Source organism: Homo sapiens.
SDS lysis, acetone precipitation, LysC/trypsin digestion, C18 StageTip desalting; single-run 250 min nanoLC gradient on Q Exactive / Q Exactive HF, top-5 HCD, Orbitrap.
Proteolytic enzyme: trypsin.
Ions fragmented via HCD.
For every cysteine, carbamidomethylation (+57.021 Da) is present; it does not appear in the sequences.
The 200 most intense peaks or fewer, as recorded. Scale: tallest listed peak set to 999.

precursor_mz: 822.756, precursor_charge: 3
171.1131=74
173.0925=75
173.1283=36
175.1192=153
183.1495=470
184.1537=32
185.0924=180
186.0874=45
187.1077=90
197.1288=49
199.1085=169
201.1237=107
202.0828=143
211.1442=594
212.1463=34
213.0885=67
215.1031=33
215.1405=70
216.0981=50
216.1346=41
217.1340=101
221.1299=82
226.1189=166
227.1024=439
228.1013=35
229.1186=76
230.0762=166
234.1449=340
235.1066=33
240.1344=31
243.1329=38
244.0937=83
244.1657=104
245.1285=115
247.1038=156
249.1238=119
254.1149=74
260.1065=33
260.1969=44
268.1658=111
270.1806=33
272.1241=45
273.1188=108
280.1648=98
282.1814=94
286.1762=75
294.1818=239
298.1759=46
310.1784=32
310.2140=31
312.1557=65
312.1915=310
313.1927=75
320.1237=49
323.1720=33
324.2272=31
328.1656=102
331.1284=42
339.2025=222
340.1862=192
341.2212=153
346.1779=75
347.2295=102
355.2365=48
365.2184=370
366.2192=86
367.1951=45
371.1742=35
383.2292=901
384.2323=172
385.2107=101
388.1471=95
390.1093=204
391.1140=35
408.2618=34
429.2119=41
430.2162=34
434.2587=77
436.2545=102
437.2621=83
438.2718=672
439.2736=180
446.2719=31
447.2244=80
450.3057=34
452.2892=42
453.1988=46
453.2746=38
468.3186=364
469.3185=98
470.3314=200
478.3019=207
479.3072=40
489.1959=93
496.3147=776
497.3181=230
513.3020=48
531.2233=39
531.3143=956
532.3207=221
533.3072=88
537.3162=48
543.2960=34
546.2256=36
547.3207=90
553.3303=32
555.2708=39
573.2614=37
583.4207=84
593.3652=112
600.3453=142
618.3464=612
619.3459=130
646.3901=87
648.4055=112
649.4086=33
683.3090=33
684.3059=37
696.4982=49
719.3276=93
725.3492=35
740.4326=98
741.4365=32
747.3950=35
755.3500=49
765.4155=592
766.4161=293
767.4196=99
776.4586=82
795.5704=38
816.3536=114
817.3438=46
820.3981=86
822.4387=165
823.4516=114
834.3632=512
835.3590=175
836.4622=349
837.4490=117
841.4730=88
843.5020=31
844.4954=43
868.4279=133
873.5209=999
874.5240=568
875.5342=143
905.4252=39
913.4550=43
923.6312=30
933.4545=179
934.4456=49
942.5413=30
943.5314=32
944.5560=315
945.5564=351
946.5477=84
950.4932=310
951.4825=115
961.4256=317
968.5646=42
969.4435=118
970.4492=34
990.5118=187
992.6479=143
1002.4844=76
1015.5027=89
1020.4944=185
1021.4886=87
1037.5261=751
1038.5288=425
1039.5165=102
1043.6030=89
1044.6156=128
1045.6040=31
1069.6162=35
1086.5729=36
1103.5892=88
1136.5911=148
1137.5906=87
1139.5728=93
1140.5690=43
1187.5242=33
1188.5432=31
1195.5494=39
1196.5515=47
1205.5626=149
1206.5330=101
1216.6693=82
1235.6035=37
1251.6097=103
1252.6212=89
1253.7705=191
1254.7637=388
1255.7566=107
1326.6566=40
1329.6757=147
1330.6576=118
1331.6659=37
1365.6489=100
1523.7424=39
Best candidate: PLTALPFTTGSQDVSNAFSPSISK via the M+1 peak
How sure: good
Competing matches: PLTALPFTTGSQ(deam)DVSNAFSPSISK (speculative)
Deamidation and a 13C precursor both add about 1 Da.
Modified residues: none
Elemental formula: C110H173N27O37
Theoretical neutral mass: 2464.2486 Da
Explained intensity: 49%
Taxon: Homo sapiens
Stretches of unproven order: P1-L2, G10-S11, Q12-D13, N16-A17, S23-K24
Annotated peaks (first sequence): [(234.1449, "y2"), (347.2295, "y3"), (434.2587, "y4"), (531.3143, "y5"), (618.3464, "y6"), (765.4155, "y7"), (950.4932, "y9"), (1037.5261, "y10"), (1136.5911, "y11"), (1523.7424, "y15"), (211.1442, "b2"), (312.1915, "b3"), (383.2292, "b4"), (496.3147, "b5"), (593.3652, "b6"), (740.4326, "b7"), (1086.5729, "b11"), (1329.6757, "b13"), (216.1346, "y2-H2O"), (513.3020, "y5-H2O"), (1020.4944, "y10-NH3"), (725.3492, "y14-NH3^2"), (294.1818, "b3-H2O"), (365.2184, "b4-H2O"), (478.3019, "b5-H2O"), (183.1495, "a2"), (355.2365, "a4"), (468.3186, "a5"), (173.0925, "int(TA)"), (173.1283, "int(SI-CO)"), (185.0924, "int(SP)"), (186.0874, "int(NA)"), (187.1077, "int(VS)"), (197.1288, "int(LT-H2O)"), (201.1237, "int(SI)"), (202.0828, "int(SN)"), (215.1031, "int(DV)"), (215.1405, "int(LT)"), (216.0981, "int(SQ)"), (217.1340, "int(PF-CO)"), (221.1299, "int(FT-CO)"), (235.1066, "int(FS)"), (244.0937, "int(QD)"), (245.1285, "int(PF)"), (249.1238, "int(FT)"), (254.1149, "int(SPS-H2O)"), (268.1658, "int(LTA-H2O)"), (272.1241, "int(SPS)"), (273.1188, "int(GSQ)"), (280.1648, "int(PSI-H2O)"), (282.1814, "int(ALP)"), (286.1762, "int(LTA)"), (298.1759, "int(PSI)"), (328.1656, "int(PFT-H2O)"), (346.1779, "int(PFT)"), (385.2107, "int(SPSI)"), (388.1471, "int(GSQD)"), (447.2244, "int(PFTT)"), (184.1537, "a2 isotope"), (212.1463, "b2 isotope"), (313.1927, "b3 isotope"), (366.2192, "b4-H2O isotope"), (384.2323, "b4 isotope"), (469.3185, "a5 isotope"), (479.3072, "b5-H2O isotope"), (497.3181, "b5 isotope"), (532.3207, "y5 isotope"), (619.3459, "y6 isotope"), (741.4365, "b7 isotope"), (766.4161, "y7 isotope"), (767.4196, "y7 2nd isotope"), (1021.4886, "y10-NH3 isotope"), (1038.5288, "y10 isotope"), (1137.5906, "y11 isotope")]